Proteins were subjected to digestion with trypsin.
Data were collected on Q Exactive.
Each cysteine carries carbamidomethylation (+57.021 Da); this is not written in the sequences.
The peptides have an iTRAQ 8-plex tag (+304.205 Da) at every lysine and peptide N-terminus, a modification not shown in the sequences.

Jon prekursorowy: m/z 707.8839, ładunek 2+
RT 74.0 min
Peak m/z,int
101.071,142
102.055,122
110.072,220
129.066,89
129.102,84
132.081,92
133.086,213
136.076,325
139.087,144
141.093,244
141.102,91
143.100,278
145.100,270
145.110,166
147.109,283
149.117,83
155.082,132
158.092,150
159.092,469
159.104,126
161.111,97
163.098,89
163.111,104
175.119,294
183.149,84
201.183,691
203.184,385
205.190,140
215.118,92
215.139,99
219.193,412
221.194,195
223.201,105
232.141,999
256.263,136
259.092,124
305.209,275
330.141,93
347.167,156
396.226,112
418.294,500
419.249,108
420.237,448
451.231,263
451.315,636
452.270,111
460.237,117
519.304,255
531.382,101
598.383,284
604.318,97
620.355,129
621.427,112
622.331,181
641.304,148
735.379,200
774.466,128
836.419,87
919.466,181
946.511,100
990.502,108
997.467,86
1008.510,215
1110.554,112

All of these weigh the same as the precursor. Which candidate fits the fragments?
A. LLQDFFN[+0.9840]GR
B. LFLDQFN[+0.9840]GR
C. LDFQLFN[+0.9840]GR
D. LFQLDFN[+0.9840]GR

LLQDFFN[+0.9840]GR (A).

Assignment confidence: 99%
Fragment matches:
101.071: imm. Q
158.092: y1-NH3
175.119: y1
232.141: y2
330.141: y3-NH3
347.167: y3
418.294: b1
531.382: b2
641.304: y5
774.466: b4
997.467: y8